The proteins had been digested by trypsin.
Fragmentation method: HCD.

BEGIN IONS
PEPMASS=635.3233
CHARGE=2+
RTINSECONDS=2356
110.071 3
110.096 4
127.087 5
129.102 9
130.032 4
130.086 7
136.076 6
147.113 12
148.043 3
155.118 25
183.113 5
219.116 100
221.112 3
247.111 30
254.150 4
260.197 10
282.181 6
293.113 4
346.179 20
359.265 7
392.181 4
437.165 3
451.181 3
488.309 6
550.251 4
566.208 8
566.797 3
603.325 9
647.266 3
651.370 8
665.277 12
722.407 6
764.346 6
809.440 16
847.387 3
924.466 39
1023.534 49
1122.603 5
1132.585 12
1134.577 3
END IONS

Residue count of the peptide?
A total of 11 residues.

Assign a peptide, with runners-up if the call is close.
M[+15.9949]VVDSAYEVIK
Probability: 99%
Not ruled out: -

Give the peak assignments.
129.102: y1-18; 130.086: y1-17; 136.076: Y immonium; 147.113: y1; 183.113: b2-64; 219.116: a2; 247.111: b2; 260.197: y2; 282.181: b3-64; 293.113: int(YE); 346.179: b3; 359.265: y3; 392.181: int(YEV); 437.165: int(DSAY); 451.181: int(SAYE); 488.309: y4; 603.325: precursor-64^2+; 651.370: y5; 722.407: y6; 809.440: y7; 847.387: b8-64; 924.466: y8; 1023.534: y9; 1122.603: y10